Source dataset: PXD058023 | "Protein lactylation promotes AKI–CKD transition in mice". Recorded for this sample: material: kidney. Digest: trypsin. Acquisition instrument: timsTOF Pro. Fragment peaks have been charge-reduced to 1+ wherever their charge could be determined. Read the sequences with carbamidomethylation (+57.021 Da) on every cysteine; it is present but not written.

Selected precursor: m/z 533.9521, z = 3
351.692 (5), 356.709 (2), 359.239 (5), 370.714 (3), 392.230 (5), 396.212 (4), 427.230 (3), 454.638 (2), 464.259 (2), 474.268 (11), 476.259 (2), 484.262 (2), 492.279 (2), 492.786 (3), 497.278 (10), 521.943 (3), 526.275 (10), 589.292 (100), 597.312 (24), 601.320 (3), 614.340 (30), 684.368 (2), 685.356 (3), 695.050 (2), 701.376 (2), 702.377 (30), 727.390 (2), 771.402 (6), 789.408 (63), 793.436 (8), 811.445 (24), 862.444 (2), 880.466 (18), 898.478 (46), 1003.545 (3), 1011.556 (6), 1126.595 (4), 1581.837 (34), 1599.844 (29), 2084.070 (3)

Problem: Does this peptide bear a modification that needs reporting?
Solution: Yes, this peptide carries hydroxyisobutyrylation on K7.

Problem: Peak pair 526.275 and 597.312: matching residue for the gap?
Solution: The difference is 71.037, which corresponds to alanine (A), residue mass 71.037.

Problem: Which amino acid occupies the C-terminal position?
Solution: Arginine [R].

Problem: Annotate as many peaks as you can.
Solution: y6 2+ = 351.692, y3 = 359.239, y4 = 474.268, b9-H2O 2+ = 497.278, b5 = 526.275, y5 = 589.292, b6 = 597.312, y6-H2O = 684.368, y6-NH3 = 685.356, y6 = 702.377, y12-H2O 2+ = 727.390, y7-H2O = 771.402, y7 = 789.408, b7-H2O = 793.436, b7 = 811.445, b8-H2O = 880.466, b8 = 898.478, y8 = 1003.545, b9 = 1011.556, b10 = 1126.595, p = 1599.844

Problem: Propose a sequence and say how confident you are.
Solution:
  GAHFLAK(+86.04)SLDDALR (probable)

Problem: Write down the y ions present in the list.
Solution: y3, y4, y5, y6, y7 and y8.